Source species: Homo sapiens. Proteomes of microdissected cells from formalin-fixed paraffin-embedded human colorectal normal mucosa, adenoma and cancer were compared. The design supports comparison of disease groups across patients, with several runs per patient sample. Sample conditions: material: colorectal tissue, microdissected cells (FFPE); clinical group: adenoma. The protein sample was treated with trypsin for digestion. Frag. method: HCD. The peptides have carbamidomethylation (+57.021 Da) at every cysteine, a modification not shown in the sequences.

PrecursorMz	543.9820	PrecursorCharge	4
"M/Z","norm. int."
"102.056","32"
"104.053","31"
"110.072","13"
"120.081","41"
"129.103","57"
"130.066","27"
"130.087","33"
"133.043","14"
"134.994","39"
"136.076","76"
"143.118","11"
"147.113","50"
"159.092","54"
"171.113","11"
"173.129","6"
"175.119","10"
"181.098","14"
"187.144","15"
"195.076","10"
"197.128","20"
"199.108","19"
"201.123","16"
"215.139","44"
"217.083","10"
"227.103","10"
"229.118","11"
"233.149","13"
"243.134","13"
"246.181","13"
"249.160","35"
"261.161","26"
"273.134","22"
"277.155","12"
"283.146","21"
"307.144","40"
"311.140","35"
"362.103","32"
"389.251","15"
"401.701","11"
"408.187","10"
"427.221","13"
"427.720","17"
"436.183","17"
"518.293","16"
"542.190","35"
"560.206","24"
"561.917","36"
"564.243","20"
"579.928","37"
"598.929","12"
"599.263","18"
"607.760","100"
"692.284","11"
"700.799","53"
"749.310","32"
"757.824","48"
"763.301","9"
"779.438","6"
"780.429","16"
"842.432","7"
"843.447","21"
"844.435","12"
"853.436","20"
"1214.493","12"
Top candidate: MDDPTVNWSNERYEECK (very strong, 99%)
PTMs: only the fixed ones; Elemental formula: C90H133N25O34S2; Calculated monoisotopic mass: 2171.8888 Da; Share of listed intensity explained: 53%; Neutral mass: 2171.899 Da
Matched peaks:
102.056  immonium E
104.053  immonium M
129.103  y1-H2O
130.087  y1-NH3
133.043  immonium C(cam)
136.076  immonium Y
147.113  y1
159.092  immonium W
171.113  int PT-CO
173.129  int TV-CO
181.098  int PT-H2O
199.108  int PT
201.123  int TV
307.144  y2
362.103  b3
436.183  y3
542.190  b5-H2O
560.206  b5
564.243  y8^2
607.760  y9^2
692.284  y10-NH3^2
700.799  y10^2
749.310  y11-NH3^2
757.824  y11^2